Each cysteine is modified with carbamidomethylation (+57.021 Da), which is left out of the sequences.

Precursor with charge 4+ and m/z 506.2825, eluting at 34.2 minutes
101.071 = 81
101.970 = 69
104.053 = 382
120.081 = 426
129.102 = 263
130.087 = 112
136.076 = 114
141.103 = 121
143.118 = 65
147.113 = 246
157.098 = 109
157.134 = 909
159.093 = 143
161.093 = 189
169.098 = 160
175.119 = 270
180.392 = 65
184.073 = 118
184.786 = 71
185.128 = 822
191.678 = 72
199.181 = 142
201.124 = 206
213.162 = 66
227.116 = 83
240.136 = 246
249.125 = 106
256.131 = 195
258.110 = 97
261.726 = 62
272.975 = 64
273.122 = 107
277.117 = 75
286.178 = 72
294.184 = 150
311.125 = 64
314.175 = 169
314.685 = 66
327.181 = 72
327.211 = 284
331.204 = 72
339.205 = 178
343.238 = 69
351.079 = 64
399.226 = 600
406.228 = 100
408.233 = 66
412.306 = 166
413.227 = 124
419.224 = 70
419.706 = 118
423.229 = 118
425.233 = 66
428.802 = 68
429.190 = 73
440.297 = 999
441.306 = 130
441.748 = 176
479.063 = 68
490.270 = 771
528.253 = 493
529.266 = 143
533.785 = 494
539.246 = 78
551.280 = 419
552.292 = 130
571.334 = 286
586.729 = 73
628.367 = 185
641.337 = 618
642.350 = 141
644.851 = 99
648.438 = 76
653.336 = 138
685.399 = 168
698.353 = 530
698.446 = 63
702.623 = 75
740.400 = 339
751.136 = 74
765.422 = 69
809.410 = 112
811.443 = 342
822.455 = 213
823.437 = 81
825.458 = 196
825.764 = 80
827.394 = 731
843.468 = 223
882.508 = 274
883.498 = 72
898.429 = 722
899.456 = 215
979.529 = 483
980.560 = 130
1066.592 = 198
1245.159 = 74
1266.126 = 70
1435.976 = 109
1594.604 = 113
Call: RAVLMGGSALSPAAVISHER
Certainty: 90%
Modified residues: none
Precursor error: +8.3 ppm
Order not shown by the fragments: R1-V3, G7-L10, S17-E19
Marked peaks:
m/z 175.119: y1
m/z 528.253: y4
m/z 641.337: y5
m/z 740.400: y6
m/z 811.443: y7
m/z 406.228: y7 2+
m/z 441.748: y8 2+
m/z 979.529: y9
m/z 490.270: y9 2+
m/z 327.181: y9 3+
m/z 533.785: y10 2+
m/z 327.211: b3
m/z 440.297: b4
m/z 571.334: b5
m/z 286.178: b5 2+
m/z 628.367: b6
m/z 314.685: b6 2+
m/z 413.227: b9-H2O 2+
m/z 412.306: a4
m/z 240.136: internal PAA
m/z 256.131: internal SPA
m/z 273.122: internal GGSA
m/z 339.205: internal PAAV
m/z 104.053: imm M

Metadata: The sample comes from Homo sapiens. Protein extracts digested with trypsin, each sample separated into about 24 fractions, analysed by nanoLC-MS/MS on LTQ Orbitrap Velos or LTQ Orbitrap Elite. Digestion of the proteins employed trypsin. Fragmentation: HCD.